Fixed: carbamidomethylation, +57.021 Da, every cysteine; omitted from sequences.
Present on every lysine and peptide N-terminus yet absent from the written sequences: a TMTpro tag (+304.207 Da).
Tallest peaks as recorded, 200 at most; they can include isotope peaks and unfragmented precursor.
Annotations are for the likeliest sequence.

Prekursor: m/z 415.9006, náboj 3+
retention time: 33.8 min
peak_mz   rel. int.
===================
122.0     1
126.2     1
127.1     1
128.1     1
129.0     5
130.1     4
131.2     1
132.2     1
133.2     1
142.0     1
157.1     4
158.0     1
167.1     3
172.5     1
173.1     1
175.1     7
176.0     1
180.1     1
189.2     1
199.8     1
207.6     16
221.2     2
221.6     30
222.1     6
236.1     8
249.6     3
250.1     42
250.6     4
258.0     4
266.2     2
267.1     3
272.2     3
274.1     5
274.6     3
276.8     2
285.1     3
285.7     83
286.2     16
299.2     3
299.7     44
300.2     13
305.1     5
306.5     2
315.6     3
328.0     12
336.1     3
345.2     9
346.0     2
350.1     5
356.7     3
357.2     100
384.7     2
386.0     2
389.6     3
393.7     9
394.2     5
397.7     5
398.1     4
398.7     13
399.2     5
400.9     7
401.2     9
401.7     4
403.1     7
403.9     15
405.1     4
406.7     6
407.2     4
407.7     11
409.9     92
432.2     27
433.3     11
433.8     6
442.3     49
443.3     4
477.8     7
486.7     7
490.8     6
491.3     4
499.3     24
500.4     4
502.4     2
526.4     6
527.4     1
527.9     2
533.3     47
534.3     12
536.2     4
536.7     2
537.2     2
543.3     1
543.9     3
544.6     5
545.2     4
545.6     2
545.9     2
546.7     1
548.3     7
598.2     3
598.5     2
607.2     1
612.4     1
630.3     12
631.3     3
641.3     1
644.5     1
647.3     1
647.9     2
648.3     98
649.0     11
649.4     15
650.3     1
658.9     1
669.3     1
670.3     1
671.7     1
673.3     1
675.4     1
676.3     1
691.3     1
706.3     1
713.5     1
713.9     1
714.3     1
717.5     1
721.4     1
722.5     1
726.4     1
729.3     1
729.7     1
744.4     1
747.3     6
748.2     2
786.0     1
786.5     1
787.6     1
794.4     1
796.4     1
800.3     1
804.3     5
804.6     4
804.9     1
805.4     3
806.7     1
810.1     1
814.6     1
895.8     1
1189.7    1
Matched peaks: y1 +R (175.1), y2 +V (274.1), y3 +A (345.2), y4 +S (432.2), y5 +T (533.3), y6 +D (648.3), y7 +V (747.3), b1 +H (442.3), b1 2+ (221.6), b2 +G (499.3), b2 2+ (250.1), b3 2+ +V (299.7), b4 2+ +D (357.2), b5 2+ +T (407.7), b7 2+ +SA (486.7), y1-H2O (157.1), y4-H2O 2+ (207.6), y8-H2O 2+ (393.7), b5-H2O 2+ (398.7), precursor-H2O 3+ (409.9), y4 isotope (433.3), b1 isotope (443.3), b2 isotope (500.4), y5 isotope (534.3), y7 isotope (748.2)
Peptide: HGVDTSAVR
Posterior probability: 95%
Error: +0.1 ppm | Explained intensity: 61% | Bonds covered: 8 of 8 | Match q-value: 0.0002 | Source protein: Putative Adenosine kinase (KY5_2143c, A0A291Q602) | Protein's organism: Streptomyces formicae | Precursor neutral mass: 1244.680 Da | Stretches of unproven order: none

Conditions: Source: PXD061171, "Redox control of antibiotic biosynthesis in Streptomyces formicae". Origin (species): Streptomyces formicae. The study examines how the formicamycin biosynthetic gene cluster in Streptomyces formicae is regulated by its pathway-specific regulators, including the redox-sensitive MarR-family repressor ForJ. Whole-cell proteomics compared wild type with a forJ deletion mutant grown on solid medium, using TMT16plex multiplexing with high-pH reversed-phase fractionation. Sample conditions: material: whole-cell biomass; medium: SFM agar; time: 5 days growth. Digested with trypsin. Instrument = Orbitrap Eclipse; fragmentation = CID. The fragment scans are low resolution (about ±0.5 m/z).